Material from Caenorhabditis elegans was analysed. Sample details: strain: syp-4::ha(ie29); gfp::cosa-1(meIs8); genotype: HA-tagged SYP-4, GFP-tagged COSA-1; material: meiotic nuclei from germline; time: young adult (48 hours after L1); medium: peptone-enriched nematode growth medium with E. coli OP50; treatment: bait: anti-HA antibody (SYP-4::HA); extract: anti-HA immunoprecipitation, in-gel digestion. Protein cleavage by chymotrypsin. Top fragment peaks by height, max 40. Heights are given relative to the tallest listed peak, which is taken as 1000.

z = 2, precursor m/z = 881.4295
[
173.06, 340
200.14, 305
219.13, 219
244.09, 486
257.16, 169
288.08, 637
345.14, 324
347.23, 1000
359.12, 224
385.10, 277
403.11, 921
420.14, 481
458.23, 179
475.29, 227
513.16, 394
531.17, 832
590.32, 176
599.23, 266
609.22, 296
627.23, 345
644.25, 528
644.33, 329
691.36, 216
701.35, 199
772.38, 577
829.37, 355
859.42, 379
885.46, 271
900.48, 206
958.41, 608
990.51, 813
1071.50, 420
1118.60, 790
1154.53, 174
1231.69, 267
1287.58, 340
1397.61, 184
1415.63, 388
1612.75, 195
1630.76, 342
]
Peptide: DGDDQLKGELTDGAKSL
Confidence in the match: confident, 99%
Modified residues: none | Calculated monoisotopic mass: 1760.8428 Da | Mass error: +0.9 ppm | Backbone bonds with an ion: 14 of 16 | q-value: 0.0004 | Taxon: Caenorhabditis elegans | Precursor neutral mass: 1760.844 Da
Marked peaks: 173.06 -> b2, 200.14 -> int. AK, 219.13 -> y2, 244.09 -> int. DQ, 257.16 -> int. GAK, 288.08 -> b3, 345.14 -> int. TDGA, 347.23 -> y3, 359.12 -> int. DDQ, 385.10 -> b4-H2O, 403.11 -> b4, 475.29 -> y5, 513.16 -> b5-H2O, 531.17 -> b5, 590.32 -> y6, 627.23 -> b6-NH3, 644.25 -> b6, 691.36 -> y7, 829.37 -> b8, 958.41 -> b9, 990.51 -> y10, 1071.50 -> b10, 1118.60 -> y11, 1154.53 -> b11-H2O, 1231.69 -> y12, 1287.58 -> b12, 1397.61 -> b14-H2O, 1415.63 -> b14, 1612.75 -> b16-H2O, 1630.76 -> b16